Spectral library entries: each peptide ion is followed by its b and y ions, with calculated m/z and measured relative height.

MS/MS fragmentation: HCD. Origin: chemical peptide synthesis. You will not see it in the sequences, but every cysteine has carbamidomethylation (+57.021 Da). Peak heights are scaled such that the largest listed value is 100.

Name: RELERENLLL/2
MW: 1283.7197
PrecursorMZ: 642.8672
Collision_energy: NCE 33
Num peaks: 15
132.102 11 y1
245.186 29 y2
286.151 20 b2
342.693 18 b5++
399.235 6 b3
407.214 33 b6++
464.236 49 b7++
520.778 45 b8++
528.278 46 b4
577.320 100 b9++
684.379 4 b5
757.457 30 y6
886.499 11 y7
999.583 36 y8
1128.626 44 y9

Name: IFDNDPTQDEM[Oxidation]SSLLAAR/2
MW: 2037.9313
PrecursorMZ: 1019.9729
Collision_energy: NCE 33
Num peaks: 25
175.119 33 y1
246.156 49 y2
261.160 49 b2
317.193 100 y3
376.187 27 b3
430.277 55 y4
490.230 7 b4
543.361 23 y5
605.257 56 b5
630.393 30 y6
669.322 3 y12++
717.425 46 y7
717.848 89 y13++
775.362 10 y14++
803.357 3 b7
864.461 24 y8
931.416 4 b8
963.431 3 y17++
993.503 44 y9
1046.443 3 b9
1108.530 74 y10
1236.589 32 y11
1337.637 15 y12
1434.689 90 y13
1549.716 9 y14

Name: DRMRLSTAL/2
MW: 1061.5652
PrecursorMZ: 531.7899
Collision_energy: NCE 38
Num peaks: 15
132.102 37 y1
203.139 24 y2
272.135 8 b2
280.142 13 b4++
304.187 2 y3
336.684 2 b5++
380.200 5 b6++
396.226 2 y7++
403.176 2 b3
430.724 9 b7++
466.243 16 b8++
474.276 100 y8++
559.277 2 b4
660.404 4 y6
791.444 16 y7

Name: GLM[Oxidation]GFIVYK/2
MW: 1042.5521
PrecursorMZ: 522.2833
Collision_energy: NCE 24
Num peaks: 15
147.113 14 y1
171.113 32 b2
310.176 20 y2
318.148 16 b3
375.170 4 b4
409.245 14 y3
437.231 100 y7++
493.773 15 y8++
522.329 63 y4
635.322 5 b6
669.397 8 y5
726.419 88 y6
734.391 6 b7
873.454 99 y7
897.454 5 b8